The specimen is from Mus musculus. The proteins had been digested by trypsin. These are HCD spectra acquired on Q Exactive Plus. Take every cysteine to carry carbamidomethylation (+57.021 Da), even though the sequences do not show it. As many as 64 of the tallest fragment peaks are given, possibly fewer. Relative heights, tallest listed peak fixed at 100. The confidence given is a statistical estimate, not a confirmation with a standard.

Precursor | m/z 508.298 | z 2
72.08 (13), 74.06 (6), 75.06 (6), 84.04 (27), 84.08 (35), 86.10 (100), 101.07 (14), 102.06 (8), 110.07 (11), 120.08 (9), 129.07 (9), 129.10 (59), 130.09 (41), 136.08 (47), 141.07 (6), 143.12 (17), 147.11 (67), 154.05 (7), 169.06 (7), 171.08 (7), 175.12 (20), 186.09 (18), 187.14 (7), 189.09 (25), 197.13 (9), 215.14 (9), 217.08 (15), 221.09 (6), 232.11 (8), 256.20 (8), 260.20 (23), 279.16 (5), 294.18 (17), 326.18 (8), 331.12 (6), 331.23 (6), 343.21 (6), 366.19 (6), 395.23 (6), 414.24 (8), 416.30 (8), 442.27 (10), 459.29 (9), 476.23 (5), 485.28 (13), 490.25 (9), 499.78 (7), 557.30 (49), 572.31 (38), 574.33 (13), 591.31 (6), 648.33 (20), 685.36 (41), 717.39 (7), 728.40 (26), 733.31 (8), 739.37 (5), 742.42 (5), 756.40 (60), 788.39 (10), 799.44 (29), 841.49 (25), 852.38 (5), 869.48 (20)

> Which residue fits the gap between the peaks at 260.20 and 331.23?
Here the gap is 71.03, a match for alanine (A) with its residue mass of 71.04.

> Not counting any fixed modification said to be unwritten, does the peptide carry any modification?
No modification to report.

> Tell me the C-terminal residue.
Lysine (K)

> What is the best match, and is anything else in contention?
RITADQALK (confidence 99%)

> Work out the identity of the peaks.
74.06 (imm. T), 84.04 (imm. Q-NH3), 84.08 (imm. K-NH3), 86.10 (imm. L/I), 101.07 (imm. Q), 129.10 (y1-H2O), 130.09 (y1-NH3), 147.11 (y1), 187.14 (int IT-CO), 197.13 (int IT-H2O), 215.14 (int IT), 260.20 (y2), 279.16 (b5(2+)), 331.23 (y3), 442.27 (b4), 459.29 (y4), 499.78 (precursor-NH3(2+)), 557.30 (b5), 685.36 (b6), 728.40 (a7), 739.37 (b7-NH3), 756.40 (b7), 841.49 (a8), 869.48 (b8)
Probable second peptide in the scan: SEGGLSAAPAR (2+, m/z 508.26): 175.12 (y1), 217.08 (b2), 331.12 (b4), 414.24 (y4), 485.28 (y5), 572.31 (y6), 742.42 (y8), 799.44 (y9)